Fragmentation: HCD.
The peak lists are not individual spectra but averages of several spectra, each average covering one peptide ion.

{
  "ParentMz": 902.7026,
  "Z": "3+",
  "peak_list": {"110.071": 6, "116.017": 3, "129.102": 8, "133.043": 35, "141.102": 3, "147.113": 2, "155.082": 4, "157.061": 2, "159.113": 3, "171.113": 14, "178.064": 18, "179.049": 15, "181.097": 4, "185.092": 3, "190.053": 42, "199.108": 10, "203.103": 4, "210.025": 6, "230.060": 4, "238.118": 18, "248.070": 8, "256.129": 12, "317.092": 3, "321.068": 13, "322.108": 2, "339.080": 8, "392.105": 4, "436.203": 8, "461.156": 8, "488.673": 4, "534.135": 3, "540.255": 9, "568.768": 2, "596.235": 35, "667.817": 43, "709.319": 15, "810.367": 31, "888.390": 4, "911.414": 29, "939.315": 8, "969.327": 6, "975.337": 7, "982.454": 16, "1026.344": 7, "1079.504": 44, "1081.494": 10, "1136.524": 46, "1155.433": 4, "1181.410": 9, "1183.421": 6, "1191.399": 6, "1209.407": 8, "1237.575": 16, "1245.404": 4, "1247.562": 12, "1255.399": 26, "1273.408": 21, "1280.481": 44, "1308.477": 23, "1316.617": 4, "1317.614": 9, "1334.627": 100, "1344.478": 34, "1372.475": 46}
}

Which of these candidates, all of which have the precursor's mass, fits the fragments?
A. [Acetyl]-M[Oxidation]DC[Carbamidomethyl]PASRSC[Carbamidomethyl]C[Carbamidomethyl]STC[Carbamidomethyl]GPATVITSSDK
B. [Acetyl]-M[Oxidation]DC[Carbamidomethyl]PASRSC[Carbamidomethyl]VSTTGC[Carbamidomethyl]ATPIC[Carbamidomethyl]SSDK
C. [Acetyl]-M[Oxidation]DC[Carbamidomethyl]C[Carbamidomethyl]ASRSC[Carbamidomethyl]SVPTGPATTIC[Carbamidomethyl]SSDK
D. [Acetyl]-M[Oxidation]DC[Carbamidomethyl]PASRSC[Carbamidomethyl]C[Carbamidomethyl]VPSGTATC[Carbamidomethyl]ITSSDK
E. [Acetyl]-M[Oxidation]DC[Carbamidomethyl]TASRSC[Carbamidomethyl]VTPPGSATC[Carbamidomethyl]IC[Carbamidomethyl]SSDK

(C)

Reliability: 0.99
Fragment assignments:
129.102: y1-H2O
133.043: immonium C(cam)
147.113: y1
155.082: int. GP
171.113: int. PT-CO
181.097: int. PT-H2O
185.092: int. TT-H2O
190.053: b1
199.108: int. PT
203.103: int. TT
230.060: int. SC[Carbamidomethyl]-H2O
238.118: int. PTG-H2O
248.070: int. SC[Carbamidomethyl]
256.129: int. PTG
321.068: int. C[Carbamidomethyl]C[Carbamidomethyl]
392.105: int. C[Carbamidomethyl]C[Carbamidomethyl]A
436.203: y4
461.156: b7-H2O++
540.255: y10++
568.768: y11++
596.235: y5
667.817: y13++
709.319: y6
810.367: y7
911.414: y8
939.315: b7
982.454: y9
1026.344: b8
1079.504: y10
1136.524: y11
1209.407: b10-CH4SO
1237.575: y12
1245.404: a10
1255.399: b10-H2O
1273.408: b10
1308.477: b11-CH4SO
1316.617: y13-H2O
1334.627: y13
1344.478: a11
1372.475: b11